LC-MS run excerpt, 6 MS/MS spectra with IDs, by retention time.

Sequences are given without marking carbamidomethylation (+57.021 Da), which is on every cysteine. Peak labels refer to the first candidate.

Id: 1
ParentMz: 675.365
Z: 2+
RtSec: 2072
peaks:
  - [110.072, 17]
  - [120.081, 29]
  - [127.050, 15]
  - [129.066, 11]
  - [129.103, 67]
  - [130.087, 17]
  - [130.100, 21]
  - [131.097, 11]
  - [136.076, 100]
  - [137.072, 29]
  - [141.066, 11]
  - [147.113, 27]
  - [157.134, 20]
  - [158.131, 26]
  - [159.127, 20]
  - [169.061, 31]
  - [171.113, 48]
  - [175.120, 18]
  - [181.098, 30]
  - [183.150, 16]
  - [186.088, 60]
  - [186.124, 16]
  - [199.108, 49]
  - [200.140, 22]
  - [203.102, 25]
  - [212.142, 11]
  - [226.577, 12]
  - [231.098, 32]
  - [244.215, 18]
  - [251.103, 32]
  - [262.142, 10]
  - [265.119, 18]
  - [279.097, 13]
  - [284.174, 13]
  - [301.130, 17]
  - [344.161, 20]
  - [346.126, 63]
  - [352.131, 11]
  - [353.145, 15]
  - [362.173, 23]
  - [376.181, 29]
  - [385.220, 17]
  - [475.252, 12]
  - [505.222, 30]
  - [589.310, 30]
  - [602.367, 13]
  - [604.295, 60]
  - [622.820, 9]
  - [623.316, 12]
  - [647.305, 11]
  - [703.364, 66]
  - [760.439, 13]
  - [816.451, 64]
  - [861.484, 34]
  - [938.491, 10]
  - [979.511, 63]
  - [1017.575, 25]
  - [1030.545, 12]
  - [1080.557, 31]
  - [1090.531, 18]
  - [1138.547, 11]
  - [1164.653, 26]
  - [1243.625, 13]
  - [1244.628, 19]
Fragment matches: 147.113 -> y(1)+ +K; 284.174 -> y(2)+ +H; 385.220 -> y(3)+ +T; 760.439 -> y(6)+ +YLV; 861.484 -> y(7)+ +T; 1017.575 -> y(9)+ +GV; 1164.653 -> y(10)+ +F; 186.088 -> b(2)+ +GQ; 129.103 -> y(1)-H2O+; 130.087 -> y(1)-NH3+; 169.061 -> b(2)-NH3+; 110.072 -> imm(H); 120.081 -> imm(F); 136.076 -> imm(Y)
Candidate sequences:
* GQFGVTYLVTHK	near certain
Cleavages seen: 7 of 11 | Observed mass: 1348.715 Da

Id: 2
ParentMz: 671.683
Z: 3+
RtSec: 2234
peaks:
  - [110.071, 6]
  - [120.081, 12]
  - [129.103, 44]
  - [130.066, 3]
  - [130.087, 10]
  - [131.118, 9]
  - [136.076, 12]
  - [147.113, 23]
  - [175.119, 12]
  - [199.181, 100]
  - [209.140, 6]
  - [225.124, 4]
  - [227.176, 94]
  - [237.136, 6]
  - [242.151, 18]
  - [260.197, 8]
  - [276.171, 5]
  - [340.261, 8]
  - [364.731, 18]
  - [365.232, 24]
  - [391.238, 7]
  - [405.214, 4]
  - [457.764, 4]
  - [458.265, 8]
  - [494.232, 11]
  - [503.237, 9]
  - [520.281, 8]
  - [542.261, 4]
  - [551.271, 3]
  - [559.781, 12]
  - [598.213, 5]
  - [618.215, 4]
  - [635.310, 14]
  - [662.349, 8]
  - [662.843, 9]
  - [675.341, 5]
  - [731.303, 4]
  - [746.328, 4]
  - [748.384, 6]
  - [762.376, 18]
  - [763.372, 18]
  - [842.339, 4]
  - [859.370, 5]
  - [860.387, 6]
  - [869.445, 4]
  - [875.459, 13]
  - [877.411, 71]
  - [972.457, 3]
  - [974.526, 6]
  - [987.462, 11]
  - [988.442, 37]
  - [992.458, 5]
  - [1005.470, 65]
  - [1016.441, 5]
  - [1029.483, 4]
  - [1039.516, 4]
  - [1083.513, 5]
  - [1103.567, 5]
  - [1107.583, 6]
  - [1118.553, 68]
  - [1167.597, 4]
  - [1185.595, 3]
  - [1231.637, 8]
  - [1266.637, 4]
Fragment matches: 175.119 -> y(1)+ +R; 675.341 -> y(5)+; 762.376 -> y(6)+ +S; 875.459 -> y(7)+ +L; 974.526 -> y(8)+ +V; 1103.567 -> y(9)+ +E; 1266.637 -> y(10)+ +Y; 748.384 -> y(13)++ +SAA; 869.445 -> y(15)++ +EI; 276.171 -> b(2)+ +FK; 405.214 -> b(3)+ +E; 1039.516 -> b(9)+; 120.081 -> imm(F); 136.076 -> imm(Y)
Candidate sequences:
* FKEISAAYEVLSDEQKR	very likely
Cleavages seen: 10 of 16 | Observed mass: 2012.027 Da

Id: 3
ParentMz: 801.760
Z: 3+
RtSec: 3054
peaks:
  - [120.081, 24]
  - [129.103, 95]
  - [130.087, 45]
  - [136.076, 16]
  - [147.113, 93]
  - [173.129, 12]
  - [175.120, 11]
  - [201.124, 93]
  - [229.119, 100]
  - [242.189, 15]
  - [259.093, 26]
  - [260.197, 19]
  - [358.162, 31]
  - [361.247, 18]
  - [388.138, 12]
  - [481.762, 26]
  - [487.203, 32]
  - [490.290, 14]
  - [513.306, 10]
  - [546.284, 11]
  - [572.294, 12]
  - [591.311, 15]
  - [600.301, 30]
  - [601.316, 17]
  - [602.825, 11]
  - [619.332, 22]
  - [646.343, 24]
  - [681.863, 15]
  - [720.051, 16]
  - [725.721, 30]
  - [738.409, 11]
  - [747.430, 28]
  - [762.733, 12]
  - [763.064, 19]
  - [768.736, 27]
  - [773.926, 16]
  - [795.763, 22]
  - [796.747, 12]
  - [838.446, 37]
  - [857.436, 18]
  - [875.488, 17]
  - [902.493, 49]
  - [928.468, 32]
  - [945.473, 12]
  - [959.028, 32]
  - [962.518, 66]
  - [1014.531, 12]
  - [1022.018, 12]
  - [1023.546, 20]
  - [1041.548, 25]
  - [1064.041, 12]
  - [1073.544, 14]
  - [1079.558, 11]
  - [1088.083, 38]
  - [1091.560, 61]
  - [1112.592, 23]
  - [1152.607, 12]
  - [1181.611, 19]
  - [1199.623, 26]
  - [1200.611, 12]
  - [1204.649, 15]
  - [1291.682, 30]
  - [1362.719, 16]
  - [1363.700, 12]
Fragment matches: 147.113 -> y(1)+ +K; 260.197 -> y(2)+ +I; 361.247 -> y(3)+ +T; 490.290 -> y(4)+ +E; 619.332 -> y(5)+ +E; 747.430 -> y(6)+ +K; 875.488 -> y(7)+ +Q; 962.518 -> y(8)+ +S; 481.762 -> y(8)++; 1091.560 -> y(9)+ +E; 546.284 -> y(9)++; 1204.649 -> y(10)+ +L; 602.825 -> y(10)++; 1291.682 -> y(11)+ +S; 646.343 -> y(11)++; 1362.719 -> y(12)+ +A; 681.863 -> y(12)++; 738.409 -> y(13)++ +L; 773.926 -> y(14)++ +A; 838.446 -> y(15)++ +E; 902.493 -> y(16)++ +K; 959.028 -> y(17)++ +L; 1023.546 -> y(18)++ +E; 1088.083 -> y(19)++ +E; 725.721 -> y(19)+++; 1152.607 -> y(20)++ +E; 768.736 -> y(20)+++; 229.119 -> b(2)+ +VE; 358.162 -> b(3)+ +E; 487.203 -> b(4)+ +E; 857.436 -> b(7)+ +LKE; 928.468 -> b(8)+ +A; 1041.548 -> b(9)+ +L; 1112.592 -> b(10)+ +A; 1199.623 -> b(11)+ +S; 1022.018 -> b(18)++; 129.103 -> y(1)-H2O+; 130.087 -> y(1)-NH3+; 242.189 -> y(2)-H2O+; 601.316 -> y(5)-H2O+; 1073.544 -> y(9)-H2O+; 1079.558 -> y(19)-NH3++; 1181.611 -> b(11)-H2O+; 591.311 -> b(11)-H2O++; 1064.041 -> b(19)-NH3++; 201.124 -> a(2)+; 795.763 -> prec-H2O+++; 259.093 -> int. EE; 388.138 -> int. EEE
Candidate sequences:
* VEEELKEALASLESQKEETIK	near certain
Cleavages seen: 20 of 20 | Observed mass: 2402.258 Da

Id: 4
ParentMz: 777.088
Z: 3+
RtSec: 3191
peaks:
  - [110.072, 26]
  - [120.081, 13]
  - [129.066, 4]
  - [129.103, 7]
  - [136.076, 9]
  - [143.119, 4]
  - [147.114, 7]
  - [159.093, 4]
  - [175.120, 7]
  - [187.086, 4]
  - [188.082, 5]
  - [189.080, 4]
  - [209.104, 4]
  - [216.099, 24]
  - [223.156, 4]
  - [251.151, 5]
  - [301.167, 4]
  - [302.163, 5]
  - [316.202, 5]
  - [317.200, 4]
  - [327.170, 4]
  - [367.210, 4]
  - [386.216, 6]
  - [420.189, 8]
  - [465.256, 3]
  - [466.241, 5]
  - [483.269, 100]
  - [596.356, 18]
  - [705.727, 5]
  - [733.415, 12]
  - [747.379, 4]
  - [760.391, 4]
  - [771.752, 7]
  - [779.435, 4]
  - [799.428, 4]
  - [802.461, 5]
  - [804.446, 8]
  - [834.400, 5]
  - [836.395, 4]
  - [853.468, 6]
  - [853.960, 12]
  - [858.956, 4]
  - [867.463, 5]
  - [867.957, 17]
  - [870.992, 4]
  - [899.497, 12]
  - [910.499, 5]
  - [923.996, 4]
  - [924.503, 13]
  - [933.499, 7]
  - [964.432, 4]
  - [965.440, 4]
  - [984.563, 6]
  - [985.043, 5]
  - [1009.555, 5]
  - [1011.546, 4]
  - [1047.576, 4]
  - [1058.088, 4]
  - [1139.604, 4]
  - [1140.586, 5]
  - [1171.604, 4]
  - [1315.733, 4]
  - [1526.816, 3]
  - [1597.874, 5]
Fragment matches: 175.120 -> y(1)+ +R; 386.216 -> y(4)+ +PGG; 483.269 -> y(5)+ +P; 596.356 -> y(6)+ +I; 733.415 -> y(7)+ +H; 367.210 -> y(7)++; 804.446 -> y(8)+ +A; 933.499 -> y(9)+ +E; 216.099 -> b(2)+ +TN; 420.189 -> b(4)+ +FG; 867.463 -> b(16)++; 923.996 -> b(17)++ +I; 466.241 -> y(5)-NH3+; 209.104 -> int. AH; 223.156 -> int. HI-CO; 251.151 -> int. HI; 110.072 -> imm(H); 120.081 -> imm(F)
Candidate sequences:
* TNFGIGHSIKDLLEAHIPPGGR	very likely
Cleavages seen: 9 of 21 | Observed mass: 2328.242 Da

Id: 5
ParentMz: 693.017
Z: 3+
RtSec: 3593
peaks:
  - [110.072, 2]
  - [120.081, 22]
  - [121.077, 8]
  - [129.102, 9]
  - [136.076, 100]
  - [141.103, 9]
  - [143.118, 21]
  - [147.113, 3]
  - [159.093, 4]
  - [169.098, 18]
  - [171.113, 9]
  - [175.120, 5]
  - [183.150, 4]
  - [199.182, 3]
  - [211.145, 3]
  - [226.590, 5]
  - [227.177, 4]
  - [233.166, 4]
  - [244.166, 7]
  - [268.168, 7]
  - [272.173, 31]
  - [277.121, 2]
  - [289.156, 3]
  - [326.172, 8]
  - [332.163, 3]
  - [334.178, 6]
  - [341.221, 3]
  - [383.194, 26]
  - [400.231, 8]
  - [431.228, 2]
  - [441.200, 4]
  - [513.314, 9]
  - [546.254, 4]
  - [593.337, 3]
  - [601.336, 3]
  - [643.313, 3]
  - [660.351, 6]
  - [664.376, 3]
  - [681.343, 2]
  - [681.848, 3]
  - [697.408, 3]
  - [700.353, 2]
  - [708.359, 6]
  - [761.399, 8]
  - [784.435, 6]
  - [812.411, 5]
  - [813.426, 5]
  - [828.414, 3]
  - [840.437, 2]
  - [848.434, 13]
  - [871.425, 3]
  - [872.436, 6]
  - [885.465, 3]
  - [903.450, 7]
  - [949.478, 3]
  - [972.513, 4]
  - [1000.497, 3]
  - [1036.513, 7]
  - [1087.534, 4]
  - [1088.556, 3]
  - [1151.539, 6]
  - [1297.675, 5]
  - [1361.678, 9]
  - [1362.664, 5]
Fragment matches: 175.120 -> y(1)+ +R; 272.173 -> y(2)+ +P; 400.231 -> y(3)+ +Q; 513.314 -> y(4)+ +L; 660.351 -> y(5)+ +M(+15.99); 761.399 -> y(6)+ +T; 848.434 -> y(7)+ +S; 949.478 -> y(8)+ +T; 1036.513 -> y(9)+ +S; 1151.539 -> y(10)+ +D; 1361.678 -> y(12)+ +PL; 681.343 -> y(12)++; 872.436 -> y(16)++; 171.113 -> b(2)+ +GI; 334.178 -> b(3)+ +Y; 431.228 -> b(4)+ +P; 601.336 -> b(6)+ +AV; 784.435 -> y(7)-CH4SO+; 972.513 -> y(9)-CH4SO+; 1297.675 -> y(12)-CH4SO+; 840.437 -> y(16)-CH4SO++; 143.118 -> a(2)+; 141.103 -> int. PA-CO; 169.098 -> int. PA; 183.150 -> int. PL-CO; 211.145 -> int. PL; 268.168 -> int. PAV; 326.172 -> int. DPL; 332.163 -> int. YPA; 383.194 -> int. PAVD; 441.200 -> int. DPLD; 136.076 -> imm(Y); 681.848 -> y(12)++ M+1
Candidate sequences:
* GIYPAVDPLDSTSTM(+15.99)LQPR	near certain
Cleavages seen: 15 of 18 | Observed mass: 2076.029 Da

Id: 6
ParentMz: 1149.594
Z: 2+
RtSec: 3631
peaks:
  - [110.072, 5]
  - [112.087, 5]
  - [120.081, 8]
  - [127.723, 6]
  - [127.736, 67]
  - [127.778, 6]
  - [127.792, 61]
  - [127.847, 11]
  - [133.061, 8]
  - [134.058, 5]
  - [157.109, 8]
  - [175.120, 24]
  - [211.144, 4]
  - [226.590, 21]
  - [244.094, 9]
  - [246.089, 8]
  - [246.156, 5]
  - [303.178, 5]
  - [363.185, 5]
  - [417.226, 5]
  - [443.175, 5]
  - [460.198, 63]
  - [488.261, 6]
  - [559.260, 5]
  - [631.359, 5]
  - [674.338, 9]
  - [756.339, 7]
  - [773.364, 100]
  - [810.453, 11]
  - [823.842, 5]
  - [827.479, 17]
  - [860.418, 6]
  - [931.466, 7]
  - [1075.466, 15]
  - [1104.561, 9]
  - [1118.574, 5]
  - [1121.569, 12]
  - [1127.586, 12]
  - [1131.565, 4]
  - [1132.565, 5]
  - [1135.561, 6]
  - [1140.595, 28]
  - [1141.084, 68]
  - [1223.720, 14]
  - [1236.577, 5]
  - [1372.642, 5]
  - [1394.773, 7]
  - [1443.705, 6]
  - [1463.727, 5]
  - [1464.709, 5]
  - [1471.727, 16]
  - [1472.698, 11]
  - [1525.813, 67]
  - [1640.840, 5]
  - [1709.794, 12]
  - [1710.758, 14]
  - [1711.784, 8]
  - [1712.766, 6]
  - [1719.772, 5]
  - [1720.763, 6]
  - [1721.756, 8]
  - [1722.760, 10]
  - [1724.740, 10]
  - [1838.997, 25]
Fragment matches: 175.120 -> y(1)+ +R; 631.359 -> y(7)+; 827.479 -> y(9)+ +PV; 1223.720 -> y(13)+; 1394.773 -> y(15)+ +GN; 1525.813 -> y(16)+ +M; 1640.840 -> y(17)+ +D; 1838.997 -> y(19)+ +VV; 460.198 -> b(4)+; 559.260 -> b(5)+ +V; 773.364 -> b(7)+ +VD; 1075.466 -> b(10)+ +MGN; 1372.642 -> b(13)+ +PLS; 1471.727 -> b(14)+ +V; 157.109 -> y(1)-H2O+; 810.453 -> y(9)-NH3+; 443.175 -> b(4)-NH3+; 756.339 -> b(7)-NH3+; 1443.705 -> a(14)+; 1140.595 -> prec-H2O++; 1141.084 -> prec-NH3++; 211.144 -> int. PL; 112.087 -> imm(R-NH3)
Candidate sequences:
* RGMDVVDMGNPLSVPVGGATLGR	very likely
Cleavages seen: 10 of 22 | Observed mass: 2297.173 Da

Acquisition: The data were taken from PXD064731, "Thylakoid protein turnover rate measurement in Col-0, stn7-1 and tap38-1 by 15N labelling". The sample was prepared from Arabidopsis thaliana. Sample conditions: strain: Col-0; genotype: wild type; treatment: 15N metabolic labelling. Digestion of the proteins employed trypsin. Instrument: Orbitrap Exploris 240 (fragmentation by HCD).